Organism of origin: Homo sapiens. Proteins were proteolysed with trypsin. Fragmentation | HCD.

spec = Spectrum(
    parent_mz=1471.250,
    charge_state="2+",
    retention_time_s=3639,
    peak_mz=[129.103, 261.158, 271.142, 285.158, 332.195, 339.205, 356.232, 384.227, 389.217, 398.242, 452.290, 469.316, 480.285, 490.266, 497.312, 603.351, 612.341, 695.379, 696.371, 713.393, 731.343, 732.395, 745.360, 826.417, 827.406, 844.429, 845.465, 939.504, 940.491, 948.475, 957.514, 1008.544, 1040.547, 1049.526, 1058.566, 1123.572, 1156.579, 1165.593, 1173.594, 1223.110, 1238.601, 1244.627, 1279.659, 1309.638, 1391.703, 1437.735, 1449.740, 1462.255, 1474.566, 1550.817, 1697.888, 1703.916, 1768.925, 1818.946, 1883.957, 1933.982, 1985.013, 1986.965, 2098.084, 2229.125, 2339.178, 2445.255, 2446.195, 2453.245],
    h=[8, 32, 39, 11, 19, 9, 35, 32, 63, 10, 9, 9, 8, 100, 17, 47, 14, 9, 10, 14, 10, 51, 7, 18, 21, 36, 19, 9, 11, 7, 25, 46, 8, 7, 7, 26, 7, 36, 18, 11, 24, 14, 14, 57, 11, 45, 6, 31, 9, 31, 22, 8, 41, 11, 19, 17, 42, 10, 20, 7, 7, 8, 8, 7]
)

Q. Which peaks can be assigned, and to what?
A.
129.103,a2
261.158,y3
271.142,b3
285.158,internal GNI
332.195,y4
356.232,a4
384.227,b4
389.217,y5
398.242,internal GNII
469.316,a5
480.285,b5-17
490.266,y6
497.312,b5
603.351,y7
612.341,b6
695.379,b7-18
713.393,b7
732.395,y8
826.417,b8-18
827.406,b8-17
844.429,b8
939.504,b9-18
940.491,b9-17
957.514,b9
1008.544,y10
1040.547,b10-18
1058.566,b10
1123.572,y11
1156.579,y22-18(2+)
1165.593,y22(2+)
1173.594,b11
1223.110,y23(2+)
1238.601,y12
1244.627,b12
1279.659,y24(2+)
1309.638,y13
1391.703,b13
1437.735,y14
1462.255,p-18(2+)
1550.817,y15
1697.888,y16
1703.916,b16
1768.925,y17
1818.946,b17
1883.957,y18
1933.982,b18
1985.013,y19
2098.084,y20
2229.125,y21
2339.178,b21

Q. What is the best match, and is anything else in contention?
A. VGNIIDTMITDAFLKADDYIEITGAGGK 99%

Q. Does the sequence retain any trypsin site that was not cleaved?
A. Count: 1. Location: after K15.